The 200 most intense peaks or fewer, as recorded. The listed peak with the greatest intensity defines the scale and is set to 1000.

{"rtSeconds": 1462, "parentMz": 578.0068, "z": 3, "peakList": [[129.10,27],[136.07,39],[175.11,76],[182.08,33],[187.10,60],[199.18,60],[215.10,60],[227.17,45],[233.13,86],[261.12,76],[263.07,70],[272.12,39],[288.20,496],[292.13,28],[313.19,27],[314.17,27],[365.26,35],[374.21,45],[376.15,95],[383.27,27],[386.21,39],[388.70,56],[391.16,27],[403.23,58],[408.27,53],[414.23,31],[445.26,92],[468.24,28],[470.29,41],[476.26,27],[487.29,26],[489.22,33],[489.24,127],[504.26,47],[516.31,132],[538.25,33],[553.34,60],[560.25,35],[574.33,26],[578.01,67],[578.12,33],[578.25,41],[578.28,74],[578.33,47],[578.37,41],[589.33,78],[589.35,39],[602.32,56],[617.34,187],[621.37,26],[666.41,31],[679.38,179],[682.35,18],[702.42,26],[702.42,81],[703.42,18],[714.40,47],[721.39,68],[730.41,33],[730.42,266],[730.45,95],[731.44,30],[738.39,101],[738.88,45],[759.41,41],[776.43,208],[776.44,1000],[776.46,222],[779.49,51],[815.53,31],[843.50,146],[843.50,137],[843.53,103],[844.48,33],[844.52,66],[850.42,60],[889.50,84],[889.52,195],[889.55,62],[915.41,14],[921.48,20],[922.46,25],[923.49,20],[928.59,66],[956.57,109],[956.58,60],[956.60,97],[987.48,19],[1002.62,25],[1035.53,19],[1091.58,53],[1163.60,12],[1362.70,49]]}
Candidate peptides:
- LIKDM(ox)LILPYLDIR 99%
Modifications: oxidation on M5 | Elemental formula: C81H138N18O21S | Calculated monoisotopic mass: 1731.0005 Da | Precursor error: -1.1 ppm | Explained intensity: 40% | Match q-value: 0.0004 | Observed mass: 1730.999 Da | Residues the ladder does not order: K3-D4, I13-R14
Annotation:
288.20 → y2
730.42 → b6
776.43 → y6
889.52 → y7
617.34 → b5
679.38 → y5
843.50 → b7
516.31 → y4
376.15 → DM(ox)L internal
445.26 → y7++
702.42 → a6
578.01 → precursor+++
928.59 → a8
553.34 → b5-CH4SO
199.18 → a2
956.58 → b8
403.23 → y3
602.32 → PYLDI internal
714.40 → b12-NH3++
227.17 → b2
374.21 → LPY internal
759.41 → y6-NH3
470.29 → b4
136.07 → immonium Y
386.21 → y3-NH3
666.41 → b6-CH4SO
487.29 → M(ox)LIL internal
1002.62 → y8
703.42 → a6 13C

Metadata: Sample conditions: organism: Mycobacterium bovis BCG; medium: Sauton medium; extract: SDS-PAGE gel band, in-gel trypsin digest. The protease here was trypsin. The mass spectrometer was TripleTOF 5600.